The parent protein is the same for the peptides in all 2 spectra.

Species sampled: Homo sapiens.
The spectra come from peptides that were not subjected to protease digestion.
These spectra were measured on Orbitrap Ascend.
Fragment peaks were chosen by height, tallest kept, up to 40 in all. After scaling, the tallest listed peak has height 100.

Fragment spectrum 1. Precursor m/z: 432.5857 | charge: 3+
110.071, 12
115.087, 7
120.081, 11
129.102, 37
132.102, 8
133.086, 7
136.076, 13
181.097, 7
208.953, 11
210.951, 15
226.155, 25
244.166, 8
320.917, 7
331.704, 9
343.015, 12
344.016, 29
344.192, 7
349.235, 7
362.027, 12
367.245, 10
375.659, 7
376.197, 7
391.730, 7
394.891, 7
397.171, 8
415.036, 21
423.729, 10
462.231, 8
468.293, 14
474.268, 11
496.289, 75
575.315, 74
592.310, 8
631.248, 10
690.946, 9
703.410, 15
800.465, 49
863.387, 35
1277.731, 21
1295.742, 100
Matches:
* RPLEPKTGREL: 0.99
Fragment ions: {"y(1) +L": 132.102, "y(4) +GRE": 474.268, "y(5) +T": 575.315, "y(6) +K": 703.410, "y(7) +P": 800.465, "b(3) +RPL": 367.245, "b(4) +E": 496.289, "y(7)-H2O++": 391.730, "b(3)-H2O": 349.235, "a(4)": 468.293, "parent": 1295.742}

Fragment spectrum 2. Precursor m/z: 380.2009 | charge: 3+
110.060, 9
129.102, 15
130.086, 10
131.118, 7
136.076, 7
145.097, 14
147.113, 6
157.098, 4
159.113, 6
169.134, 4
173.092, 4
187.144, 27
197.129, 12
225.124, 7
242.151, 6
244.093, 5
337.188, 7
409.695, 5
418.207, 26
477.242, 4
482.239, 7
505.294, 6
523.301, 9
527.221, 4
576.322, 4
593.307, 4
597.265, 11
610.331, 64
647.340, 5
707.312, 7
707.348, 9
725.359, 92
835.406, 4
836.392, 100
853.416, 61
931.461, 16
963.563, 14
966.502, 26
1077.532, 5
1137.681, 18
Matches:
* ATLQDSGRYK: 0.99
Fragment ions: {"y(1) +K": 147.113, "y(4) +GRY": 523.301, "y(5) +S": 610.331, "y(6) +D": 725.359, "y(7) +Q": 853.416, "y(8) +L": 966.502, "b(2) +AT": 173.092, "y(1)-H2O": 129.102, "y(1)-NH3": 130.086, "y(5)-NH3": 593.307, "y(6)-H2O": 707.348, "y(7)-H2O": 835.406, "y(7)-NH3": 836.392, "y(7)-H2O++": 418.207, "a(2)": 145.097, "int LQ": 242.151, "int QD": 244.093, "Imm-Y": 136.076}

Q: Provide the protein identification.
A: Obscurin (OBSCN, Q5VST9).